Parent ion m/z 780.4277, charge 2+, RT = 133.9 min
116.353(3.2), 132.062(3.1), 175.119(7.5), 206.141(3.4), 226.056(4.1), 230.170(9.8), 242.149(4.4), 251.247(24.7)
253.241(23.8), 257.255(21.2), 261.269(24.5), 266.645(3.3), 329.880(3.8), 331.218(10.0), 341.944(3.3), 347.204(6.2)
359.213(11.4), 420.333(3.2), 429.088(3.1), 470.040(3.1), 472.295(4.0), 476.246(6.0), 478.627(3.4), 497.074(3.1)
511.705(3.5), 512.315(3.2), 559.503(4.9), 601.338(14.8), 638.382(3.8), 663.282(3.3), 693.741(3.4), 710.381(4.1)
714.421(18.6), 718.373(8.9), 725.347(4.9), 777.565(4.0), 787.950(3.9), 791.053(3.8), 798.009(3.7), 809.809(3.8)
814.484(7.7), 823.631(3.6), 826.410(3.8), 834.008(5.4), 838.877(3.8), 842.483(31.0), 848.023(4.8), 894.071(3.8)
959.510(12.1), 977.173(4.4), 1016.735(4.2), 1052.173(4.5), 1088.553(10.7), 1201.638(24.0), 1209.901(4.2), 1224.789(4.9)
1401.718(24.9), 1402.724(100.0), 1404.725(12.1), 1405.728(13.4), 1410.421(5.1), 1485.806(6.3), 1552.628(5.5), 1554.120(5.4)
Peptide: [TMT6plex]-ELELQLEEATR (confident, 99%)
Formula: C64[13C]4H115N16[15N]O24
Neutral mass: 1558.841 Da
Explained peaks: y1 175.119 | whole tag 230.170 | a1 331.218 | y3 347.204 | b1 359.213 | b2 472.295 | y4 476.246 | b3 601.338 | b4 714.421 | y6 718.373 | a5 814.484 | b5 842.483 | y8 959.510 | y9 1088.553 | y10 1201.638

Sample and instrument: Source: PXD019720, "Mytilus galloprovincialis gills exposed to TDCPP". The specimen is from Mytilus galloprovincialis. Enzymatic digestion was performed using trypsin. Data acquired on LTQ Orbitrap Elite.